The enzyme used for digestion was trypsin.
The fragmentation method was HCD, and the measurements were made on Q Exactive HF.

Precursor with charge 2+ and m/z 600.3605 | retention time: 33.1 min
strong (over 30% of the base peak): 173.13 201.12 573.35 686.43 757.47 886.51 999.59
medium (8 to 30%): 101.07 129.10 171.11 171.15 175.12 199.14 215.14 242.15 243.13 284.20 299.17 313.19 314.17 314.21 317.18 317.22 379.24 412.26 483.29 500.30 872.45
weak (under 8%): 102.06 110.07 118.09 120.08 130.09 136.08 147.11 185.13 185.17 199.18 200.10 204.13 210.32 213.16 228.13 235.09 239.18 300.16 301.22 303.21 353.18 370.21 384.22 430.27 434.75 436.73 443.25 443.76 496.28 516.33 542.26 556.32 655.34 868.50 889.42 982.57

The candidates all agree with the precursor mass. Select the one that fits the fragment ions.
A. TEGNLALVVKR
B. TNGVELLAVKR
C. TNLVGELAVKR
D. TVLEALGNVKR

D

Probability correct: 0.99
Annotated peaks:
102.06 → immonium E
171.11 → internal LG
173.13 → a2
175.12 → y1
185.13 → internal AL
185.17 → internal VL-CO
201.12 → b2
213.16 → internal VL
215.14 → internal LE-CO
242.15 → internal ALG
243.13 → internal LE
303.21 → y2
314.17 → internal LEA
314.21 → b3
379.24 → y7 2+
384.22 → internal LGNV
434.75 → y8-H2O 2+
443.25 → b4
443.76 → y8 2+
496.28 → b5-H2O
500.30 → y9 2+
516.33 → y4
556.32 → y5-NH3
573.35 → y5
686.43 → y6
757.47 → y7
868.50 → y8-H2O
886.51 → y8
982.57 → y9-NH3
999.59 → y9